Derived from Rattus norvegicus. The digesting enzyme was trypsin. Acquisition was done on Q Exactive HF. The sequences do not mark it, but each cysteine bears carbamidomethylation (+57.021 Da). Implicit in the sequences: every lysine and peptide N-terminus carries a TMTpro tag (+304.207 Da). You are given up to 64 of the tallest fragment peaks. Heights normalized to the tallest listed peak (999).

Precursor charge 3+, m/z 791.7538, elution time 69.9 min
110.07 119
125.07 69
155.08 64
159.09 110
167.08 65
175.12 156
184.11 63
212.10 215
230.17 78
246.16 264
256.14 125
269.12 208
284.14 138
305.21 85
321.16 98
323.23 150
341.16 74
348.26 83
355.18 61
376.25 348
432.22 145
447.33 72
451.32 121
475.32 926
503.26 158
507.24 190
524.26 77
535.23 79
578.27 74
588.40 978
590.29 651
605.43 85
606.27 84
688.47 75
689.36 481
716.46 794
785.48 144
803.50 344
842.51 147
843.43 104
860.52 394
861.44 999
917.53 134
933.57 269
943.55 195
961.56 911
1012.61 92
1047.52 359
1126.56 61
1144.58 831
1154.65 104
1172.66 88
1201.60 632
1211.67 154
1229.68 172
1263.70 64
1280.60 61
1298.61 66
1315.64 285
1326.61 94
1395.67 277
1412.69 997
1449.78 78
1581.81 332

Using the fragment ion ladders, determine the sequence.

A neutral mass of 2372.240 Da follows from the precursor at m/z 791.7538 with charge 3+.

y series, C-terminal end first, starting from the mass of water plus a proton (19.018):
y1 175.12: +156.10 = R
y2 246.16: +71.04 = A
y? 432.22: +186.06 = a gap that may be W, or A + D, or E + G (this step gives no order)
y? 503.26: +71.04 = A
y? 590.29: +87.03 = S
y? 689.36: +99.07 = V
y? 861.44: +172.08 = a gap that may be A + T (this step gives no order)
y? 1047.52: +186.08 = W
y? 1144.58: +97.06 = P
y? 1201.60: +57.02 = G
y? 1315.64: +114.04 = N
y? 1412.69: +97.05 = P
MH+ exceeds the last y ion by 960.56, corresponding to residues left unassigned

Series: b; read from: N-terminus; start: a proton (1.007):
b1 376.25: +375.24 = A with the terminal +304.21
b2 475.32: +99.07 = V
b3 588.40: +113.08 = L/I
b4 716.46: +128.06 = Q
b5 803.50: +87.04 = S
b6 860.52: +57.02 = G
b7 961.56: +101.04 = T
b9 1172.66: +211.10 = a gap that may be N + P (this step gives no order)
b10 1229.68: +57.02 = G

Sequence with mass gaps: AVLQSGTPNGPW<gap 172.08>VSA<gap 186.06>AR. Read L as L or I.

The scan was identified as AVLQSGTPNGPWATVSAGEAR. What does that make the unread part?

The gap of 172.08 is AT, calculated 172.085.
The gap of 186.06 is GE, calculated 186.064.
Total: 2372.241 Da calculated, 2372.240 Da from the precursor.

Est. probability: 99%
Ion assignments:
155.08 internal-GP
159.09 immonium W
175.12 y1
184.11 internal-PN-28
212.10 internal-PN
246.16 y2
256.14 internal-PW-28
269.12 internal-PNG
284.14 internal-PW
305.21 whole tag
341.16 internal-GPW
348.26 a1
355.18 internal-PWA
376.25 b1
432.22 y4
447.33 a2
475.32 b2
503.26 y5
524.26 y10(2+)
588.40 b3
590.29 y6
688.47 a4
689.36 y7
716.46 b4
785.48 b5-18
803.50 b5
842.51 b6-18
843.43 y9-18
860.52 b6
861.44 y9
933.57 a7
943.55 b7-18
961.56 b7
1047.52 y10
1126.56 y11-18
1144.58 y11
1154.65 b9-18
1172.66 b9
1201.60 y12
1211.67 b10-18
1229.68 b10
1298.61 y13-17
1315.64 y13
1395.67 y14-17
1412.69 y14